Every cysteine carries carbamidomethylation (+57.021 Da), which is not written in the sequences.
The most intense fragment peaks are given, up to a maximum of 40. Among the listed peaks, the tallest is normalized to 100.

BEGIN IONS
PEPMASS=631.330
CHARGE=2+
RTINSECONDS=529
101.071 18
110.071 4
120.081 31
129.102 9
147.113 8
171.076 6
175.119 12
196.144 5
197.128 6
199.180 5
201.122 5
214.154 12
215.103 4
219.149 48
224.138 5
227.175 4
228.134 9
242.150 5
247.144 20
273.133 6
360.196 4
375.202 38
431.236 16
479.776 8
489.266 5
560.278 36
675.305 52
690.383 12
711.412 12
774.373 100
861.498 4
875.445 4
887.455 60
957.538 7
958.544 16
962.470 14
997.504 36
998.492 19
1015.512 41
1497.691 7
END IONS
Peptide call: FVQIVDEANAR
Certainty: 98%
Mods: none | Elemental formula: C55H88N16O18 | Theoretical neutral mass: 1260.6463 Da | Share of listed intensity explained: 79% | Residues the ladder does not order: F1-V2, N9-A10
Ion assignments: 175.119 (y1); 360.196 (y3); 431.236 (y4); 560.278 (y5); 675.305 (y6); 774.373 (y7); 887.455 (y8); 1015.512 (y9); 247.144 (b2); 375.202 (b3); 997.504 (y9-H2O); 998.492 (b9-H2O); 219.149 (a2); 214.154 (int. QI-CO); 215.103 (int. VD); 228.134 (int. VQ); 242.150 (int. QI); 101.071 (Q immonium); 120.081 (F immonium)

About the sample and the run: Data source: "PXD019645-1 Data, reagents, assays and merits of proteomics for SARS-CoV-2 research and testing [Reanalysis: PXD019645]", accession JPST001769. The sample was digested using trypsin. For these measurements the instrument was Orbitrap Fusion Lumos.